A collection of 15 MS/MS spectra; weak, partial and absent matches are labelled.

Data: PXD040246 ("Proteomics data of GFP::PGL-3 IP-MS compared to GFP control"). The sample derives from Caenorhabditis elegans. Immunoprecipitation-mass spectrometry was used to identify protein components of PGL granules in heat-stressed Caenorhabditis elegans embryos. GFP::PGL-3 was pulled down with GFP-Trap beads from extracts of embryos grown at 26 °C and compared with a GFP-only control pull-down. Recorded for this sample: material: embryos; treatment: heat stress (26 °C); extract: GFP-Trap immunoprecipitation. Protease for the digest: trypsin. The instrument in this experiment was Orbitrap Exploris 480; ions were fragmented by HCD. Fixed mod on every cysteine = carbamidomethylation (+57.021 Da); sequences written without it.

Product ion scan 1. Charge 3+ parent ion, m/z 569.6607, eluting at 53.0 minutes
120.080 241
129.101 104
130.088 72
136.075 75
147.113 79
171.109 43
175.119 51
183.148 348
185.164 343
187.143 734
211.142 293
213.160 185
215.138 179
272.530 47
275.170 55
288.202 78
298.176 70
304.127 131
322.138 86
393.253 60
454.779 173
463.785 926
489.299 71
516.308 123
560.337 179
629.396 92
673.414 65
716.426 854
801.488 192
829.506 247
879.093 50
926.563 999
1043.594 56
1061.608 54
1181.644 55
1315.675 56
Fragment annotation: 147.113 (y1) | 275.170 (y2) | 489.299 (y4) | 560.337 (y5) | 673.414 (y6) | 801.488 (y8) | 213.160 (b2) | 129.101 (y1-18) | 130.088 (y1-17) | 185.164 (a2) | 120.080 (immonium F)
Sequence: IVSSFLGTTGALATLQK - 90%
Mass error: -0.7 ppm
Source protein: B30.2/SPRY domain-containing protein (gid-1, Q9XWK4)

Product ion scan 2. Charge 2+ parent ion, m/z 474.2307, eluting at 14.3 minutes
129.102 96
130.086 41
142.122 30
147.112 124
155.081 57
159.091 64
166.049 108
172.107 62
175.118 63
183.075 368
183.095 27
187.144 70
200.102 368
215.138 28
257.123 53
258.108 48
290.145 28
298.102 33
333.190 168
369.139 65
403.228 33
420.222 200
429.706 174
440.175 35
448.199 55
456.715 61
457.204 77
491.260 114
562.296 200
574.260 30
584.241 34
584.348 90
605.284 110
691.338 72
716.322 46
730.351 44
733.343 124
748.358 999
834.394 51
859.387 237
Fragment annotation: 147.112 (y1) | 333.190 (y2) | 420.222 (y3) | 491.260 (y4) | 562.296 (y5) | 691.338 (y6) | 748.358 (y7) | 200.102 (b2) | 257.123 (b3) | 457.204 (b5) | 129.102 (y1-18) | 130.086 (y1-17) | 730.351 (y7-18) | 859.387 (y8-17) | 429.706 (y8-18^2+) | 183.075 (b2-17) | 369.139 (b4-17) | 440.175 (b5-17) | 172.107 (a2) | 258.108 (GEA internal) | 159.091 (immonium W)
Sequence: AQGEAASWK - 99%
Mass error: -4.2 ppm
Source protein: Proteasome subunit alpha type-6 (pas-1, O17586)

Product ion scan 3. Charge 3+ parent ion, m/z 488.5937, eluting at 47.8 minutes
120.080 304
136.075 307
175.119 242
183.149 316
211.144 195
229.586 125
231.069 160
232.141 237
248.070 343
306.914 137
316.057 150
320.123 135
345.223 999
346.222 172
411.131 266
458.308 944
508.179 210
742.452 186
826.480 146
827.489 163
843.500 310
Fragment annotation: 175.119 (y1) | 232.141 (y2) | 345.223 (y3) | 458.308 (y4) | 742.452 (y7) | 843.500 (y8) | 248.070 (b2) | 411.131 (b3) | 508.179 (b4) | 826.480 (y8-17) | 183.149 (PI-28 internal) | 211.144 (PI internal) | 136.075 (immonium Y)
Sequence: SCYPITGNLLIGR - 99%
Mass error: -0.7 ppm
Source protein: Laminin subunit beta-1 (lam-1, O44565)

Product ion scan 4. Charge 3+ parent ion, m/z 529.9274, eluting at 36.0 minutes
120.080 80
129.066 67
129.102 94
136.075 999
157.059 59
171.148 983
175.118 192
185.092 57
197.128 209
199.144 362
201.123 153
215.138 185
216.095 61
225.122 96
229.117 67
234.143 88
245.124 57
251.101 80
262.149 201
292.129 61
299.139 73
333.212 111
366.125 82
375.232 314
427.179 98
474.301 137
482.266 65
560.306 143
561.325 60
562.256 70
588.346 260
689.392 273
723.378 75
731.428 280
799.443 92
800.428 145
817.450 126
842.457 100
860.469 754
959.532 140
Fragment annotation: 175.118 (y1) | 262.149 (y2) | 375.232 (y3) | 474.301 (y4) | 588.346 (y5) | 689.392 (y6) | 817.450 (y7) | 245.124 (y2-17) | 799.443 (y7-18) | 800.428 (y7-17) | 225.122 (b2-18) | 427.179 (b4-18) | 215.138 (a2) | 201.123 (LS internal) | 216.095 (TN internal) | 292.129 (YQ internal) | 366.125 (SDY internal) | 136.075 (immonium Y)
Sequence: ELSDYYQTNVISR - 99%
Mass error: +1.7 ppm
Source protein: NADH-ubiquinone oxidoreductase 75 kDa subunit, mitochondrial (nuo-5, Q9N4Y8)

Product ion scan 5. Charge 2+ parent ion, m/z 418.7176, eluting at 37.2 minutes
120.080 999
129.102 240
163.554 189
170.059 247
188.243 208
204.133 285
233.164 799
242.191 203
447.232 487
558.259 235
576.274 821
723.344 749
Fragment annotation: 204.133 (y2) | 576.274 (y5) | 723.344 (y6) | 447.232 (b4) | 129.102 (y1-18) | 558.259 (y5-18) | 233.164 (a2) | 120.080 (immonium F)
Sequence: LFEGWGK - 99%
Mass error: -2.6 ppm
Source protein: Coiled-coil and C2 domain-containing protein 1-like (ccct-1, Q9U2M8)

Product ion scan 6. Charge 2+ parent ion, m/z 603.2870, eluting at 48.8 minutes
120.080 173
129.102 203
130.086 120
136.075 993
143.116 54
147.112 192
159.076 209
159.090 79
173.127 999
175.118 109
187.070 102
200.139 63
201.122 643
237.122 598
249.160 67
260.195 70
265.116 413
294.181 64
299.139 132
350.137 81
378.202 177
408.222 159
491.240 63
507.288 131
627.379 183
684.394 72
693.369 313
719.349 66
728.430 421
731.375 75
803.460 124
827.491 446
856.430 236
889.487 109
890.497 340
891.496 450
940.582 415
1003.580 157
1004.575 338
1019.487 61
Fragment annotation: 147.112 (y1) | 294.181 (y2) | 408.222 (y3) | 507.288 (y4) | 693.369 (y5) | 856.430 (y6) | 1019.487 (y7) | 187.070 (b2) | 350.137 (b3) | 129.102 (y1-18) | 130.086 (y1-17) | 159.076 (a2) | 120.080 (immonium F) | 136.075 (immonium Y) | 159.090 (immonium W)
Sequence: DAYYWVNFK - 99%
Mass error: +3.4 ppm
Source protein: Receptor-mediated endocytosis protein 6 (rme-6, Q9GYH7)

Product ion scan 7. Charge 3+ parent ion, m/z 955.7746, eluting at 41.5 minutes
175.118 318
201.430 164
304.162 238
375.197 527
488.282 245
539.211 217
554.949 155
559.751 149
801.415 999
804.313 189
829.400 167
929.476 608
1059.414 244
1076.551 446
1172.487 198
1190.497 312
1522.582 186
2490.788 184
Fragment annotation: 175.118 (y1) | 304.162 (y2) | 375.197 (y3) | 488.282 (y4) | 801.415 (y7) | 929.476 (y8) | 1076.551 (y9) | 804.313 (b7) | 1190.497 (b11) | 829.400 (y14-18^2+) | 1059.414 (b10-18) | 1172.487 (b11-18)
Sequence: VGEM(+15.99)NEQADSLLENDQFQGQQIAER - 90%
Mass error: +4.8 ppm
Source protein: Spectrin alpha chain (spc-1, Q21408)

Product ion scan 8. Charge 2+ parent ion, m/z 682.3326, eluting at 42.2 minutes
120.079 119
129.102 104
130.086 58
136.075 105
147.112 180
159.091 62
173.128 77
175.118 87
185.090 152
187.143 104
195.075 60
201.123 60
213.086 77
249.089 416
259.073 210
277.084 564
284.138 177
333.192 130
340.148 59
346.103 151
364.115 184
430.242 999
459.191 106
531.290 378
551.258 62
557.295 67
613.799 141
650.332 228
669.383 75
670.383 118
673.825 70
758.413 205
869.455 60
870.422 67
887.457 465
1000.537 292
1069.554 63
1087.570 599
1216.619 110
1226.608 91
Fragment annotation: 147.112 (y1) | 333.192 (y2) | 430.242 (y3) | 531.290 (y4) | 758.413 (y6) | 887.457 (y7) | 1000.537 (y8) | 1087.570 (y9) | 1216.619 (y10) | 277.084 (b2) | 364.115 (b3) | 129.102 (y1-18) | 130.086 (y1-17) | 869.455 (y7-18) | 870.422 (y7-17) | 1069.554 (y9-18) | 213.086 (b2-64) | 259.073 (b2-18) | 346.103 (b3-18) | 459.191 (b4-18) | 249.089 (a2) | 650.332 (precursor-64^2+) | 173.128 (SI-28 internal) | 201.123 (SI internal) | 284.138 (PW internal) | 159.091 (immonium W)
Sequence: M(+15.99)ESIENITPWK - 99%
Mass error: +1.2 ppm
Source protein: RING-type domain-containing protein (CELE_R74.8, O45722)

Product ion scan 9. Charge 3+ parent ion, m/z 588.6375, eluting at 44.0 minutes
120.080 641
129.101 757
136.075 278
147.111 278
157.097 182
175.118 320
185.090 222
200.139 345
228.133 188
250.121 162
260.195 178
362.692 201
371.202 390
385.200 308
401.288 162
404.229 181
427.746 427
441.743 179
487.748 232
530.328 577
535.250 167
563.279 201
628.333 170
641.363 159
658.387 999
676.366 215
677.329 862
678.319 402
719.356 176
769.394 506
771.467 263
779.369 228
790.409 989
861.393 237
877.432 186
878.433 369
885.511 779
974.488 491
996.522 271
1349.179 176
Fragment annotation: 147.111 (y1) | 404.229 (y3) | 677.329 (y6) | 877.432 (y8) | 200.139 (b2) | 563.279 (b5) | 676.366 (b6) | 790.409 (b7) | 974.488 (b9) | 487.748 (b9^2+) | 129.101 (y1-18) | 120.080 (immonium F)
Sequence: AKTDFLNPSISADWAK - 99%
Mass error: +0.9 ppm
Source protein: Non-muscle myosin heavy chain II (nmy-2, Q22869)

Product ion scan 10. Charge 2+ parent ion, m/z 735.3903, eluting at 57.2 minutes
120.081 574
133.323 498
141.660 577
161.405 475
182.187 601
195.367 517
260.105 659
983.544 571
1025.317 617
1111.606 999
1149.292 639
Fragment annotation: 983.544 (y9) | 1111.606 (y10) | 260.105 (b3)
Sequence: MGAVQAILEEVGPR - 60%

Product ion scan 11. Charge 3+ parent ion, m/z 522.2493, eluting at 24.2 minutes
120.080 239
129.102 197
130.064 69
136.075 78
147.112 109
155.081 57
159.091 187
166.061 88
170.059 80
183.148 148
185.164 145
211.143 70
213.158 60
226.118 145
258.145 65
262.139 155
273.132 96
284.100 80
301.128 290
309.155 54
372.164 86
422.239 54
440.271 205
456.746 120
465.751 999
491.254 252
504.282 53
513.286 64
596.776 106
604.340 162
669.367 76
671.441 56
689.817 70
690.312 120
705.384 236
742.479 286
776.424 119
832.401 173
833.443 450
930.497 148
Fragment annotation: 147.112 (y1) | 690.312 (y6) | 596.776 (y11^2+) | 689.817 (y13^2+) | 129.102 (y1-18) | 159.091 (immonium W)
Sequence: WSVSDATKPM(+15.99)DSPK - 90%
Mass error: +1.4 ppm
Source protein: UNC-34 (unc-34, G5EG53)

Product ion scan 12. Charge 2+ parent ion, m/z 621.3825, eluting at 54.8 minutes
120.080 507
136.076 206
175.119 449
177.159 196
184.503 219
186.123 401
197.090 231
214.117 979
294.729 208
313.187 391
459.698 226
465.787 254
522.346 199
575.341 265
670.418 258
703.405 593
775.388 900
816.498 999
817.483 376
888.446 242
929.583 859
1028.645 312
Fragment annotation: 175.119 (y1) | 575.341 (y5) | 703.405 (y6) | 816.498 (y7) | 929.583 (y8) | 1028.645 (y9) | 214.117 (b2) | 313.187 (b3) | 197.090 (b2-17) | 186.123 (a2)
Sequence: VNVLLQSLISR - 99%
Mass error: +0.1 ppm
Source protein: Activating signal cointegrator 1 complex subunit 3 (CELE_Y54E2A.4, Q9XWI1)

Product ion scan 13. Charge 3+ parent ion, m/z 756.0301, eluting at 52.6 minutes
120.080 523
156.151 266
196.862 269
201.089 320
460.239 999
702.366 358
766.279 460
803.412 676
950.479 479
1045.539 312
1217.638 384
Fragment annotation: 460.239 (y4) | 702.366 (y6) | 803.412 (y7) | 950.479 (y8) | 1217.638 (y11) | 766.279 (b7) | 120.080 (immonium F)
Sequence: ADGSFCQPVSPGLFTIEPTDK - 90%
Mass error: +2.7 ppm
Source protein: Nicotinic receptor-associated protein 4 (nra-4, H2KYE0)

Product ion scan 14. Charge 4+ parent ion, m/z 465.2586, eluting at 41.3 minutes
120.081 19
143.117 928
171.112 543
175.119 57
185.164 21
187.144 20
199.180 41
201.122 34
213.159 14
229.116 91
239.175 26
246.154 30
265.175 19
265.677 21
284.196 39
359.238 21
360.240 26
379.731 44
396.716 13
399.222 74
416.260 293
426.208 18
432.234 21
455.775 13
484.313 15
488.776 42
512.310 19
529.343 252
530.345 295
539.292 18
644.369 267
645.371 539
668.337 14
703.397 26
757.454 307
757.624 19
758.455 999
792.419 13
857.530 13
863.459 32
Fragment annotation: 792.419 (y7) | 396.716 (y7^2+) | 863.459 (y8) | 432.234 (y8^2+) | 488.776 (y9^2+) | 426.208 (b4) | 539.292 (b5) | 668.337 (b6)
Sequence: RPDGLETIIAAM(+15.99)EGLKK - 90%
Mass error: +1.2 ppm
Source protein: glutamine synthetase (gln-6, O02225)

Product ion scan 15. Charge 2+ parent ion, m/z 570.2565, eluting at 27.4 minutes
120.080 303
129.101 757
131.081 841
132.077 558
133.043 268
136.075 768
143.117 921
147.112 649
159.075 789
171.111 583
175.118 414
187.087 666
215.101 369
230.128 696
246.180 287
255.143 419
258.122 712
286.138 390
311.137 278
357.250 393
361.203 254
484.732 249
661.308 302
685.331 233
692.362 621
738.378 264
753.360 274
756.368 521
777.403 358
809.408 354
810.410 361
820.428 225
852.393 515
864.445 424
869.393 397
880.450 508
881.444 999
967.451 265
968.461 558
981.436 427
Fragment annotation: 147.112 (y1) | 246.180 (y2) | 361.203 (y3) | 692.362 (y6) | 852.393 (y7) | 981.436 (y8) | 159.075 (b2) | 129.101 (y1-18) | 131.081 (a2) | 133.043 (immonium C(cam))
Sequence: SAECSMLDVK - 99%
Mass error: -1.2 ppm
Source protein: Telomere_reg-2 domain-containing protein (CELE_F55A12.5, O01756)